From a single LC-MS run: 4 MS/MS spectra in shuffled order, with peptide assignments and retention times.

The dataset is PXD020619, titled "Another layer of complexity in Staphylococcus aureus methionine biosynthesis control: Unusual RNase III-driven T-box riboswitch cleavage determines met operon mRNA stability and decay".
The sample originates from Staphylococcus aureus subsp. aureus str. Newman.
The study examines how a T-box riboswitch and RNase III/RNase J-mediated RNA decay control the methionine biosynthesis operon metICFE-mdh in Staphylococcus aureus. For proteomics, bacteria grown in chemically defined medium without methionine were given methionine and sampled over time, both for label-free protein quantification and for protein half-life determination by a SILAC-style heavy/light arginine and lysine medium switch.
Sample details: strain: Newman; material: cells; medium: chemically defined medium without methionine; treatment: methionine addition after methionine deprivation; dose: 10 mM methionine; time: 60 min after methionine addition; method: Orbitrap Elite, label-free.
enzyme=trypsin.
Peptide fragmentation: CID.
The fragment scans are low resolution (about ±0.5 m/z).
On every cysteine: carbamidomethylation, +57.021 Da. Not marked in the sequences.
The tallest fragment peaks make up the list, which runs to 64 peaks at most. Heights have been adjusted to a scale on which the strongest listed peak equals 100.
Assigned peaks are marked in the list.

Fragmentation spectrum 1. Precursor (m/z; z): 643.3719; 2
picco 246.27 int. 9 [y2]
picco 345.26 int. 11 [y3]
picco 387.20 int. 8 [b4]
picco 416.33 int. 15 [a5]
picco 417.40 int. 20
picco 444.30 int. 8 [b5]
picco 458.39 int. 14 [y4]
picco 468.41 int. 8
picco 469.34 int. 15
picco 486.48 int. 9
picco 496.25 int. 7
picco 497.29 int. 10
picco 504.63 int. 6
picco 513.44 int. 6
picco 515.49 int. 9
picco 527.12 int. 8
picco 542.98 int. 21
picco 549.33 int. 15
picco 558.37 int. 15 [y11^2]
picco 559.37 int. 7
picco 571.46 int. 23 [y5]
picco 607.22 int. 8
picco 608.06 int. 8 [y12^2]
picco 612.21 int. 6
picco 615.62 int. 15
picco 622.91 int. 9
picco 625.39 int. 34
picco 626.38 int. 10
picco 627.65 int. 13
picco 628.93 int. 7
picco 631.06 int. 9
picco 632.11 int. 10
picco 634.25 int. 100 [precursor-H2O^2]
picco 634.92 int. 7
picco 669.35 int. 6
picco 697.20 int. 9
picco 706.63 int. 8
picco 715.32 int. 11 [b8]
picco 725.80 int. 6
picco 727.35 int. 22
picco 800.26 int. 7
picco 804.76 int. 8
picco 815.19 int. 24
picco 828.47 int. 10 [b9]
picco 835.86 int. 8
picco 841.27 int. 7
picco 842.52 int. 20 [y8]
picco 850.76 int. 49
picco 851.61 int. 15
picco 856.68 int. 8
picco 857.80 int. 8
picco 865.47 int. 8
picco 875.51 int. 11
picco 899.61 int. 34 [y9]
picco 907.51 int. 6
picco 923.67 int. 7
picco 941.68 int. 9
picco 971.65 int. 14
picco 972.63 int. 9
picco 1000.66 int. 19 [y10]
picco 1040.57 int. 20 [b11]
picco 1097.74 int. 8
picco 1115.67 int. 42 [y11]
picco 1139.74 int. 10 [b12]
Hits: {"AVDTGDGVLLVVK": "99%"}
RT (min): 84.8

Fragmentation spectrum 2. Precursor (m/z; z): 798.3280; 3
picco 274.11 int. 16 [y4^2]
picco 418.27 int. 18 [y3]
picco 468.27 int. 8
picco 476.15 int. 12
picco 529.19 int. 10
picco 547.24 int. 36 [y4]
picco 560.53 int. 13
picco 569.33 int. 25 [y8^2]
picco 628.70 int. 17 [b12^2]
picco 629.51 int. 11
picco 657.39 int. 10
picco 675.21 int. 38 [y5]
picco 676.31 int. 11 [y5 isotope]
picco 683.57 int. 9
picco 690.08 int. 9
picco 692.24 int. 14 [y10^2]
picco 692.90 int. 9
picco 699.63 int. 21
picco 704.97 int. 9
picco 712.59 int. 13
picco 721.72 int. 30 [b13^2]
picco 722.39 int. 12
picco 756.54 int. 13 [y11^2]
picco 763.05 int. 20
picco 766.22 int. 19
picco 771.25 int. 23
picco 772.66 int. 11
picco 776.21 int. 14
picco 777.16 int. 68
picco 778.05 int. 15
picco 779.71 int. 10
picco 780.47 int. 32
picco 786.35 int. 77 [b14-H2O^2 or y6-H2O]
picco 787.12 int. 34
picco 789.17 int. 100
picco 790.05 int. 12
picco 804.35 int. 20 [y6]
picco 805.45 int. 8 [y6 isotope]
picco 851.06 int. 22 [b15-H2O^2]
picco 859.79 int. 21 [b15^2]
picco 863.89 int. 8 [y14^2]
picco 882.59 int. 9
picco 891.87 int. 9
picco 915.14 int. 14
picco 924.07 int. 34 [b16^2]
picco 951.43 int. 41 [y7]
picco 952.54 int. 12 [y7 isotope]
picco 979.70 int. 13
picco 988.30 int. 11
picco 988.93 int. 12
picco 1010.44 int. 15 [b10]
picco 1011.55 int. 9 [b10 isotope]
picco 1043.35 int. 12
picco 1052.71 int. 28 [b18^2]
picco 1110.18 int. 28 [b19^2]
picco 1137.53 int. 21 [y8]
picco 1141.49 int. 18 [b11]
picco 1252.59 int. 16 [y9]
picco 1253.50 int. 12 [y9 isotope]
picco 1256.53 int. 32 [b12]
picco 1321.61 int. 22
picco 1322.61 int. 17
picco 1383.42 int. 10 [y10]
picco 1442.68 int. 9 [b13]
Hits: {"IGETHEGASQMDWM(ox)EQEQDR": "99%"}
RT (min): 49.6

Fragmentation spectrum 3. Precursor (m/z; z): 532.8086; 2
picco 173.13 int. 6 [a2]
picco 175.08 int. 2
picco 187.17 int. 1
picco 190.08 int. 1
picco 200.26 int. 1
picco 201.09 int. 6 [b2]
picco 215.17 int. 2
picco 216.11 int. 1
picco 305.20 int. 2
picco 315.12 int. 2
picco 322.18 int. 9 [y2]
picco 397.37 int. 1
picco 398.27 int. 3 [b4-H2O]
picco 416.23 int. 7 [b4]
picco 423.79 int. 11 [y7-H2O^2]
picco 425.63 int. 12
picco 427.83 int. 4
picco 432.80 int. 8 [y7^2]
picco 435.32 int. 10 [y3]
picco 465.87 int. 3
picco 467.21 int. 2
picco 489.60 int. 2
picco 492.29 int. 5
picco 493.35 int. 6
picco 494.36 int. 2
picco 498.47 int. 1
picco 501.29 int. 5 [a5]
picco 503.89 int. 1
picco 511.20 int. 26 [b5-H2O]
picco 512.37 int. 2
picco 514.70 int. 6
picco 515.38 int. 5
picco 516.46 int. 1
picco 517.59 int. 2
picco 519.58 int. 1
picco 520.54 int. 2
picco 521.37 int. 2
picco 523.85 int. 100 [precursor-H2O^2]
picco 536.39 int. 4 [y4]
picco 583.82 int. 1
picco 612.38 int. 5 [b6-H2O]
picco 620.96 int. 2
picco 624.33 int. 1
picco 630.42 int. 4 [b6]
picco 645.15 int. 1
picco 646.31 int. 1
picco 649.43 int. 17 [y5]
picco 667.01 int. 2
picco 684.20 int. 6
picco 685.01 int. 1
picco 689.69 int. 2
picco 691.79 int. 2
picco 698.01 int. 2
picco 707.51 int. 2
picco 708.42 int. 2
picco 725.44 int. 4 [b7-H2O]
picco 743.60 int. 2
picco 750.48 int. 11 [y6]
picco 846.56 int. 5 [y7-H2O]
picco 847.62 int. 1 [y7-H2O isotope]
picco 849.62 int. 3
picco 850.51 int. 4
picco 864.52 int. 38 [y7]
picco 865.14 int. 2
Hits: {"SLNTLTIFR": "99%"}
RT (min): 83.9

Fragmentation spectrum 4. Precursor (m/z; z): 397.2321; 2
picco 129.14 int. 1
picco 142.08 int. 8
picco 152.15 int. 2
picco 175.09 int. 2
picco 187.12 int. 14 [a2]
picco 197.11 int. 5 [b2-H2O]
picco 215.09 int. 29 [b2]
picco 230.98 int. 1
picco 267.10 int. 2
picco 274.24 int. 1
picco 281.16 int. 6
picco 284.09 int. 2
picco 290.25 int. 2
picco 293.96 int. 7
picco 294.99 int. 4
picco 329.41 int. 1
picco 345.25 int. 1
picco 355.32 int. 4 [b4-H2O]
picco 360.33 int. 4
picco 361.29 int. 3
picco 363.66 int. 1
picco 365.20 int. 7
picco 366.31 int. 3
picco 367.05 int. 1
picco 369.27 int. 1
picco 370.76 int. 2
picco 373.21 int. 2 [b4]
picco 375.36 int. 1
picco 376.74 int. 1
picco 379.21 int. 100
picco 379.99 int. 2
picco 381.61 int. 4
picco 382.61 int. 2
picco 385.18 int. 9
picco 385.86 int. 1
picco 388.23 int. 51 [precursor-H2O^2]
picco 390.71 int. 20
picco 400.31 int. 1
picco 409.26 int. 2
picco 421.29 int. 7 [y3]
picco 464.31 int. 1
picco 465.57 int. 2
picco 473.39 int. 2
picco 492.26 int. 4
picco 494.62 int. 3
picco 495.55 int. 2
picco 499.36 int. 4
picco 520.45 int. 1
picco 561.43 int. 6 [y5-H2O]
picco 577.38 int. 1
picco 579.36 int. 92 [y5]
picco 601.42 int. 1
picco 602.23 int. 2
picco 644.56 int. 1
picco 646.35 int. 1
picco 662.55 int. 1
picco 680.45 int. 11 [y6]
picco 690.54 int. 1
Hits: {"ITSAFVR": "99%"}
RT (min): 30.1